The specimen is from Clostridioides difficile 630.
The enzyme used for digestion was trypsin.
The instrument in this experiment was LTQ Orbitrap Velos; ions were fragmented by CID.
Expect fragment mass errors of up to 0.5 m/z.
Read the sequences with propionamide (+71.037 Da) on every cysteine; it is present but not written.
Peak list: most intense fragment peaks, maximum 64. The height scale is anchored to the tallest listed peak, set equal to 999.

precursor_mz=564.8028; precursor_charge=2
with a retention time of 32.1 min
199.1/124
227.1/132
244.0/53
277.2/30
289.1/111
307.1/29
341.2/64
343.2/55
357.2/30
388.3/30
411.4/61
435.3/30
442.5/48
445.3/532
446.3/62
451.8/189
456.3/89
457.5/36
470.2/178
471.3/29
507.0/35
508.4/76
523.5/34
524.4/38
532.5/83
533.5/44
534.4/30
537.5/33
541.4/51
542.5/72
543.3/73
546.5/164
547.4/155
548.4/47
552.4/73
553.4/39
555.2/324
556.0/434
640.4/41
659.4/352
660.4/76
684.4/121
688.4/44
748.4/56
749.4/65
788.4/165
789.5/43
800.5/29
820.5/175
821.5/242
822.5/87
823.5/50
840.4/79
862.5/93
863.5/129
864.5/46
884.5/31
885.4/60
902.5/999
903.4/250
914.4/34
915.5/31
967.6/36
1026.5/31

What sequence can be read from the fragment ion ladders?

With m/z 564.8028 and charge 2+, the precursor has a neutral mass of 1127.591 Da.

In the y series, reading runs from the C-terminus and begins at water plus a proton (19.018):
y2 289.1: +270.1 = possibly N + R
y3 388.3: +99.2 = V
y4 445.3: +57.0 = G
y6 659.4: +214.1 = possibly D + V, or L/I + T
y7 788.4: +129.0 = E
y8 902.5: +114.1 = N
MH+ - last y ion: 226.1 = possibly E + P, or L/I + L/I

We read the b series from the N-terminus, starting from a proton (1.007):
b2 227.1: +226.1 = possibly E + P, or L/I + L/I
b3 341.2: +114.1 = N
b4 470.2: +129.0 = E
b6 684.4: +214.2 = possibly D + V, or L/I + T
b? 840.4: +156.0 = possibly R, or G + V
Gap from the last b ion to MH+ - H2O: 270.2 = possibly N + R

What the steps support is <gap 226.1>NE<gap 214.2>GV<gap 270.1>; they leave the rest open.

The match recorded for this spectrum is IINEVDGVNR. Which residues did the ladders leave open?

II weighs 226.168, for the gap of 226.1.
VD weighs 214.095, for the gap of 214.2.
NR weighs 270.144, for the gap of 270.1.
Peptide mass: 1127.593 Da (calculated).

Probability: 0.99
Marked peaks: y2 289.1; y3 388.3; y4 445.3; y6 659.4; y7 788.4; y8 902.5; y8++ 451.8; y9++ 508.4; b2 227.1; b3 341.2; b4 470.2; b6 684.4; b8 840.4; y5-NH3 543.3; y8-H2O 884.5; y8-NH3 885.4; a2 199.1; a5 541.4; precursor-H2O++ 556.0; y4 13C 446.3; b4 13C 471.3; y6 13C 660.4; y7 13C 789.5; y8 13C 903.4